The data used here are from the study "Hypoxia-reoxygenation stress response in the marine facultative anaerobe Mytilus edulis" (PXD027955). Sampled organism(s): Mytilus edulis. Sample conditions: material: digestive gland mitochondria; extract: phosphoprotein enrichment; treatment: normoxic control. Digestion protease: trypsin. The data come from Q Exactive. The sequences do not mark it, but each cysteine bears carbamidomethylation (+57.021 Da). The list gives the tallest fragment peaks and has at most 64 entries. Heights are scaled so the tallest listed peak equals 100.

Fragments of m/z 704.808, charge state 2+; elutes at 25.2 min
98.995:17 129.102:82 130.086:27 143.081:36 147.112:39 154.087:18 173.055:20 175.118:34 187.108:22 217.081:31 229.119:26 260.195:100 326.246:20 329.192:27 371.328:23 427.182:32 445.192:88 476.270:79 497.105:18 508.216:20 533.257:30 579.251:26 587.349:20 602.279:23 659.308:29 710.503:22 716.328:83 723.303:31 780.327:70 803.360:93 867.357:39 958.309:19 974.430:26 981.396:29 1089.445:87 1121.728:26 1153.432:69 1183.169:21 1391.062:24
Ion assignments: [(143.081, "b2+"), (175.118, "y1+"), (329.192, "y3-CH4SO+"), (508.216, "y4+"), (579.251, "y5+"), (659.308, "y7-CH4SO+"), (716.328, "y8-CH4SO+"), (723.303, "y7+"), (780.327, "y8+"), (803.360, "y9-CH4SO+"), (867.357, "y9+"), (981.396, "y10+"), (1089.445, "y12-CH4SO+")]
Candidate: AALDGNSGGSADAM(ox)R
Match confidence: 99%
PTMs: oxidation on M14; Calculated mass: 1407.6049 Da; Explained intensity: 40%; Source protein: VWFA domain-containing protein (MEDL_41568, A0A8S3T3Z8); Location: 562-576; Precursor neutral mass: 1407.601 Da